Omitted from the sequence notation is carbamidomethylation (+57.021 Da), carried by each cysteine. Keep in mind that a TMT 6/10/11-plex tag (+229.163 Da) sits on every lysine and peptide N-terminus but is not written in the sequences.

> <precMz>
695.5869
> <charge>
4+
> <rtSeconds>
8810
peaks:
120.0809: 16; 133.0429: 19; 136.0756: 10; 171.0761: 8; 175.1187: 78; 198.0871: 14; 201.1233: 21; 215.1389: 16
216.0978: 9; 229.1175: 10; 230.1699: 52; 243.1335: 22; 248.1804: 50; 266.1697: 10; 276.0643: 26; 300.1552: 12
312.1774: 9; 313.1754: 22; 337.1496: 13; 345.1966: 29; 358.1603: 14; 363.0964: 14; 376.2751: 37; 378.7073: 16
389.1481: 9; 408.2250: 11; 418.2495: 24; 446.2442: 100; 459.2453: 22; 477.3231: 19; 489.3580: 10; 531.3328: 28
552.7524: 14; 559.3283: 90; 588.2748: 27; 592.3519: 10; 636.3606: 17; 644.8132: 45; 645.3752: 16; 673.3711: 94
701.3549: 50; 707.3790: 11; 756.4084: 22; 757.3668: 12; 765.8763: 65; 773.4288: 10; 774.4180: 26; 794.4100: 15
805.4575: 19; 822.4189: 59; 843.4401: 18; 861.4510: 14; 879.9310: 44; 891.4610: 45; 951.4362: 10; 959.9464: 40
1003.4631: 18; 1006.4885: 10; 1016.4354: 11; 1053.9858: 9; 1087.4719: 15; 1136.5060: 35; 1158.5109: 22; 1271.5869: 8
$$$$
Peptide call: DTINTSCDIELLAACREEFHR, 99%
Mods: only the fixed ones
Elemental formula: C113[13C]4H188N33[15N]O40S2
Theoretical neutral mass: 2778.3268 Da
Precursor mass error: -3.0 ppm
Protein's organism: Homo sapiens
Neutral mass: 2778.318 Da
Fragment ions:
120.0809 immonium F
133.0429 immonium C(cam)
175.1187 y1
198.0871 int(NT-18)
201.1233 int(DI-28)
215.1389 int(TI)
216.0978 int(NT)
229.1175 int(DI)
230.1699 cleaved tag
243.1335 int(IE)
276.0643 int(CD)
312.1774 y2
345.1966 b1
358.1603 int(DIE)
363.0964 int(SCD)
389.1481 int(CDI)
418.2495 a2
446.2442 b2
459.2453 y3
531.3328 a3
552.7524 y8^2
559.3283 b3
588.2748 y9^2
644.8132 y10^2
645.3752 a4
673.3711 b4
701.3549 y11^2
756.4084 b5-18
757.3668 y12-17^2
765.8763 y12^2
774.4180 b5
822.4189 y13^2
843.4401 b6-18
861.4510 b6
879.9310 y14^2
951.4362 y15-17^2
959.9464 y15^2
1003.4631 y16^2
1016.4354 y7-17
1053.9858 y17^2
1087.4719 y8-17
1136.5060 b8
1158.5109 y9-17
1271.5869 y10-17

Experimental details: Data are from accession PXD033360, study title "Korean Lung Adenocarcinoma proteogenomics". Source species: Homo sapiens. Recorded for this sample: material: lung tissue; clinical group: never-smoker lung adenocarcinoma without EGFR or ALK alteration; extract: tryptic peptides, high-pH reversed-phase fraction, global proteome; fraction: 19. enzyme=trypsin. MS instrument: Q Exactive | fragmentation: HCD.